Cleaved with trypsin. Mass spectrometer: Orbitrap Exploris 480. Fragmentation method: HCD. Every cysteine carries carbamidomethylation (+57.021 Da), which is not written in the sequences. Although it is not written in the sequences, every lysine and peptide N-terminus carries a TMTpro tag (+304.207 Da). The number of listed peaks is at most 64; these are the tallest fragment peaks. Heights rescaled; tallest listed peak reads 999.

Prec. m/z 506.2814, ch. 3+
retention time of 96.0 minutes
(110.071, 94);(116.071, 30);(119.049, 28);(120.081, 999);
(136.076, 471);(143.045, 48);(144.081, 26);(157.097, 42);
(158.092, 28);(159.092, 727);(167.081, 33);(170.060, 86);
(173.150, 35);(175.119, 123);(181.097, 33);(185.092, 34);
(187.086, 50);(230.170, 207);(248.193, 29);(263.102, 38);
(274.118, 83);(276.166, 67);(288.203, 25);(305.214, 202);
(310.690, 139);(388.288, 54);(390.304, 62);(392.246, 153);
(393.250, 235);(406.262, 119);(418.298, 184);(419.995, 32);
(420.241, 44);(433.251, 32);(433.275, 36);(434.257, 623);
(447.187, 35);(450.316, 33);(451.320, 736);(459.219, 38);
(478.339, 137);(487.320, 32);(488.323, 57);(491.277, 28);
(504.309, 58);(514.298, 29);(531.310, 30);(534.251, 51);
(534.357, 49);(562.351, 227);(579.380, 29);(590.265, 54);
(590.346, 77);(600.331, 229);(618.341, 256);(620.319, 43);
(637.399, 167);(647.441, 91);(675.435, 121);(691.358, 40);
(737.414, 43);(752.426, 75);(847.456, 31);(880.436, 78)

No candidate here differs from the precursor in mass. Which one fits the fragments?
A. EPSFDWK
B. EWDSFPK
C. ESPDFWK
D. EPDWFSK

Selected: A, EPSFDWK. A count of matched b and y ions gives 7 for A, 2 for B, 5 for C and 3 for D.

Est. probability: 0.98
Matched peaks: 120.08 -> imm F | 157.10 -> int PS-28 | 159.09 -> imm W | 167.08 -> int PS-18 | 185.09 -> int PS | 263.10 -> int FD | 305.21 -> cleaved tag | 310.69 -> y2-17^2+ | 406.26 -> a1 | 434.26 -> b1 | 447.19 -> int PSFD | 451.32 -> y1 | 531.31 -> b2 | 590.35 -> a3 | 600.33 -> b3-18 | 618.34 -> b3 | 637.40 -> y2 | 752.43 -> y3 | 880.44 -> b5